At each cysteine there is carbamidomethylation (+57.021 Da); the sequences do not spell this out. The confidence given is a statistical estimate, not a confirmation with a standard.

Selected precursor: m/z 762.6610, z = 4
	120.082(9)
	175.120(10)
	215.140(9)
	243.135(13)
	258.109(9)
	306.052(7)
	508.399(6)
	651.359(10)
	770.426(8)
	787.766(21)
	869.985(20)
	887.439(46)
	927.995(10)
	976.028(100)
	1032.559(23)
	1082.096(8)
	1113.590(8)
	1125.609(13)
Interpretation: AEGEIAVQSVLPDTVVLRPSIIFGHEDR (prob. 0.90)
Mods: none
Molecular formula: C135H219N37O43
Mass error: +2.0 ppm
Intensity explained: 65%
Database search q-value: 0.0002
From protein: NADH-ubiquinone oxidoreductase 39 kd subunit (BAB2_1002, Q2YJP7)
Location: 142-169
Protein's organism: Brucella abortus
Ion assignments: 976.028 [y17^2], 1032.559 [y18^2], 869.985 [y15^2], 243.135 [internal EI], 1125.609 [y20^2], 175.120 [y1], 120.082 [imm. F], 215.140 [internal EI-28], 258.109 [b3], 1082.096 [y19^2]

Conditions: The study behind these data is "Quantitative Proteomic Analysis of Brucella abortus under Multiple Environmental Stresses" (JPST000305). Biological source: Brucella abortus. Digestion was done with trypsin. Recorded on Q Exactive.